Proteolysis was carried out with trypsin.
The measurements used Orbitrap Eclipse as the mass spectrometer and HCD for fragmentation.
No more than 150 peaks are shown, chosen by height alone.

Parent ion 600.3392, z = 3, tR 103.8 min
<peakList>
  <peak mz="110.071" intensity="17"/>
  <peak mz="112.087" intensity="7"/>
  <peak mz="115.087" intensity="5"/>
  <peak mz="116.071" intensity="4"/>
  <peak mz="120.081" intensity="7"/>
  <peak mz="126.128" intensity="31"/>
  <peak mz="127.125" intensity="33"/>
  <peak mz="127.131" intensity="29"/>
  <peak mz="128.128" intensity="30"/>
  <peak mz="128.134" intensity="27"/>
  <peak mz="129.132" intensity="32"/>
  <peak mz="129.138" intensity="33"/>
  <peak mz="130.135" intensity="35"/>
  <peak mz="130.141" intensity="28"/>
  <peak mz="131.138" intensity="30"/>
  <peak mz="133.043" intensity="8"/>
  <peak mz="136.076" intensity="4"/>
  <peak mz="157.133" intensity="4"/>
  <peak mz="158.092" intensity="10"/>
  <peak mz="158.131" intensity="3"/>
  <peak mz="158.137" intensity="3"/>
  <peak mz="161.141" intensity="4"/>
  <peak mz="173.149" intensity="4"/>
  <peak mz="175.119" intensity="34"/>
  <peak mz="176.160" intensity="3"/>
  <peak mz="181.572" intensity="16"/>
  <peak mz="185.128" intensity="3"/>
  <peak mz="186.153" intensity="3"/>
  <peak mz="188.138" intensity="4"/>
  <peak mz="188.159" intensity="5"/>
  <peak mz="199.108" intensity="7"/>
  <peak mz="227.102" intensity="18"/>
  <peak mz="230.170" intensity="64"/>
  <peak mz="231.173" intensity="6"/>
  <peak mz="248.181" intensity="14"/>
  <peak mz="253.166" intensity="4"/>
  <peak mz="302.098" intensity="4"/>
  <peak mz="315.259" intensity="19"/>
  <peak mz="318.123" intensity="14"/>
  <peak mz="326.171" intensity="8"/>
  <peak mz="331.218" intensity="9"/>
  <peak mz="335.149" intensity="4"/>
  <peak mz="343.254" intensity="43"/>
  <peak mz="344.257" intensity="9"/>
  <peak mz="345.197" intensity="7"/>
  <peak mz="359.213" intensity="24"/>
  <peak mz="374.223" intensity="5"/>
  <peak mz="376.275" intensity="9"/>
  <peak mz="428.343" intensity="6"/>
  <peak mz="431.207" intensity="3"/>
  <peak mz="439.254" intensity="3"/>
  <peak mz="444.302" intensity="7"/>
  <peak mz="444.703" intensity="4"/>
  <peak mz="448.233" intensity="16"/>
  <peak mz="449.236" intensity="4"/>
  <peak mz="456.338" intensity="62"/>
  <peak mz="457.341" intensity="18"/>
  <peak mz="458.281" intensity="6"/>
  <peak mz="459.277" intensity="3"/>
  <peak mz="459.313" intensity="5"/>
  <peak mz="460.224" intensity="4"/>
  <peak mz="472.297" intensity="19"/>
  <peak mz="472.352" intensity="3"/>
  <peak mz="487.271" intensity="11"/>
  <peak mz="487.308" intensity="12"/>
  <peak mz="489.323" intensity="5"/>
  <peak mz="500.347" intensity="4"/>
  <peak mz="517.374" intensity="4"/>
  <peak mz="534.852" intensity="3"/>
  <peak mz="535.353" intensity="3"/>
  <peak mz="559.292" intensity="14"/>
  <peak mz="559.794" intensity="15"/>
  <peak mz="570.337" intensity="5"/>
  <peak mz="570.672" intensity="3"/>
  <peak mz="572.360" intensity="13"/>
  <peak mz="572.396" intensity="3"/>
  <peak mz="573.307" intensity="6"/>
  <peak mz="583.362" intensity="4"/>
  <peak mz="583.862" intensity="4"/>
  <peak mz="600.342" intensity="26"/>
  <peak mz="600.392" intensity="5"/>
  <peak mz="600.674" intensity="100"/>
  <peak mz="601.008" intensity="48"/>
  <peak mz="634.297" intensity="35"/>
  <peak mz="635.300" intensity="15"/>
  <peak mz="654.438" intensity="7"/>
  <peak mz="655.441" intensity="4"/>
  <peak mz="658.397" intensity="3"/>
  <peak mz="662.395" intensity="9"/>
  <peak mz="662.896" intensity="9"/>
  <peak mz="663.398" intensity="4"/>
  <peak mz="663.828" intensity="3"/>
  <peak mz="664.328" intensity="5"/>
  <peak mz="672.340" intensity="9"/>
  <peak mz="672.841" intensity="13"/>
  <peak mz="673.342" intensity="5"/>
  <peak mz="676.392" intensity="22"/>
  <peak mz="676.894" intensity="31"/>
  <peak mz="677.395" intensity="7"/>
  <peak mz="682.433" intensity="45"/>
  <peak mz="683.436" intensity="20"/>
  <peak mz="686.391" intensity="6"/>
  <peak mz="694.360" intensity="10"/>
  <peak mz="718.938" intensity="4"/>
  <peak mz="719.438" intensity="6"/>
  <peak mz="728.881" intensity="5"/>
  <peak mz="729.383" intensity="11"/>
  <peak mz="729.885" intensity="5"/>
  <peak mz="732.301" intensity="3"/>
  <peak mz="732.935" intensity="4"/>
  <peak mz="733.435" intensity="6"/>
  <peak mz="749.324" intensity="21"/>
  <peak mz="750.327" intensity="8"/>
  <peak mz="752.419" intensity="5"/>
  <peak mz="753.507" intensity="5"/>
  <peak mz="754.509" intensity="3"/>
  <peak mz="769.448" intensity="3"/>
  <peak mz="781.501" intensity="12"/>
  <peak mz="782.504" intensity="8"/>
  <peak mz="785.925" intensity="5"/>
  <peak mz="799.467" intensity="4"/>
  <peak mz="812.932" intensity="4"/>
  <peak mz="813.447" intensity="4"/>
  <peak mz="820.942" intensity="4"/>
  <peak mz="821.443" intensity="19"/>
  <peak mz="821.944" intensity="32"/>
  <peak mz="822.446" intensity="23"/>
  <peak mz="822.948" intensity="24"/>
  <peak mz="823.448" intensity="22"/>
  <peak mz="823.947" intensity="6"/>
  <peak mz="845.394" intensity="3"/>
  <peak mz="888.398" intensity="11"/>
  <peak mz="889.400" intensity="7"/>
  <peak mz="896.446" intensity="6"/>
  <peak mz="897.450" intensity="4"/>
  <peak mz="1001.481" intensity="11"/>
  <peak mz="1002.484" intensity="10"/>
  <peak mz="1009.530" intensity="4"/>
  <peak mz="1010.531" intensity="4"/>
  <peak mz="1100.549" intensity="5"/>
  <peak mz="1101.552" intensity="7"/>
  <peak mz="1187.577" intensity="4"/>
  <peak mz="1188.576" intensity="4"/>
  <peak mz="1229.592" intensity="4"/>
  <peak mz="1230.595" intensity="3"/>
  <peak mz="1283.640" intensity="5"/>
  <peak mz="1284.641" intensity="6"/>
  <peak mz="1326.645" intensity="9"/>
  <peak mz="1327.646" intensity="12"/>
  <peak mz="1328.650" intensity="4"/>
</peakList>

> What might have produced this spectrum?
1) [+229.1629]-LLPEVLRDGELC[+57.0215]R - almost certain, 99%

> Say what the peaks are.
112.09: immonium R-NH3
126.13: reporter ion
127.13: reporter ion
127.13: reporter ion
128.13: reporter ion
128.13: reporter ion
129.13: reporter ion
129.14: reporter ion
130.14: reporter ion
130.14: reporter ion
131.14: reporter ion
133.04: immonium C(cam)
158.09: y1-NH3
175.12: y1
199.11: int(PE-CO)
227.10: int(PE)
230.17: intact tag
231.17: intact tag isotope
302.10: int(DGE)
315.26: a1
318.12: y2-NH3
326.17: int(PEV)
335.15: y2
343.25: b1
344.26: b1 isotope
428.34: a2
431.21: y3-NH3
439.25: int(LPEV)
444.70: y7-NH3^2
448.23: y3
449.24: y3 isotope
456.34: b2
457.34: b2 isotope
559.29: y9^2
559.79: y9^2 isotope
583.36: b8^2
583.86: b8^2 isotope
600.34: parent^3
634.30: y5
635.30: y5 isotope
654.44: a4
655.44: a4 isotope
663.83: y11-NH3^2
664.33: y11-NH3^2 isotope
672.34: y11^2
672.84: y11^2 isotope
673.34: y11^2 2nd isotope
676.39: b10^2
676.89: b10^2 isotope
677.40: b10^2 2nd isotope
682.43: b4
683.44: b4 isotope
728.88: y12^2
732.30: y6-NH3
732.94: b11^2
733.44: b11^2 isotope
749.32: y6
750.33: y6 isotope
753.51: a5
754.51: a5 isotope
781.50: b5
782.50: b5 isotope
888.40: y7-NH3
889.40: y7-NH3 isotope
1001.48: y8-NH3
1002.48: y8-NH3 isotope
1100.55: y9-NH3
1101.55: y9-NH3 isotope
1229.59: y10-NH3
1230.60: y10-NH3 isotope
1326.65: y11-NH3
1327.65: y11-NH3 isotope
1328.65: y11-NH3 2nd isotope

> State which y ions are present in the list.
y1, y2, y3, y5, y6, y9, y11 and y12.

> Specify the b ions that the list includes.
b1, b2, b4, b5, b8, b10 and b11.